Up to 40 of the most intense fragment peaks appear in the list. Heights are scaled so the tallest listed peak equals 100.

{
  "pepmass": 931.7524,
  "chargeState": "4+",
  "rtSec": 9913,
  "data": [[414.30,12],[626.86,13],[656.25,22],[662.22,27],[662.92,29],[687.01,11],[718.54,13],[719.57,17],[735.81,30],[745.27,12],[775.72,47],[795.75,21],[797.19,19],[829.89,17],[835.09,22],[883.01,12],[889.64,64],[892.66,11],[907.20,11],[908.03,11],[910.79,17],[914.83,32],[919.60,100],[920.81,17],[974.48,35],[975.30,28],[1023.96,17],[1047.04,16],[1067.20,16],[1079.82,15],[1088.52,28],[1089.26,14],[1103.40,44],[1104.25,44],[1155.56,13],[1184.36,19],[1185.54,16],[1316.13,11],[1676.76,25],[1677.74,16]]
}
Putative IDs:
1. [TMT6plex]-FM[Oxidation]PFQINEALLQVAK[TMT6plex]PDVIFM[Oxidation]NC[Carbamidomethyl]LPAAR [0.90]
PTMs: a TMT 6/10/11-plex tag on the N-terminus, oxidation on M2, a TMT 6/10/11-plex tag on K15, oxidation on M21 and carbamidomethylation on C23; Calculated mass: 3722.9756 Da; Bond coverage: 5 of 27; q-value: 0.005; From protein: ornithine carbamoyltransferase (PAPYR_1385, A0ABQ8UXT3); Protein positions: 245-272; Species: Paratrimastix pyriformis
Peak identities:
y_4 414.30
y_15(2+) 974.48
y_16(2+) +V 1023.96
y_17(2+) +Q 1088.52
b_11(2+) 775.72
b_15(2+) 1103.40

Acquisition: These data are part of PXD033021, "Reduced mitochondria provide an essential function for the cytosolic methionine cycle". The sample analysed here came from Paratrimastix pyriformis. Sample details: material: cells; tmt channels: differential centrifugation subcellular fractions (LOPIT). Digested with trypsin. Spectra were acquired by CID fragmentation; the instrument was Orbitrap Fusion. The fragment scans are low resolution (about ±0.5 m/z).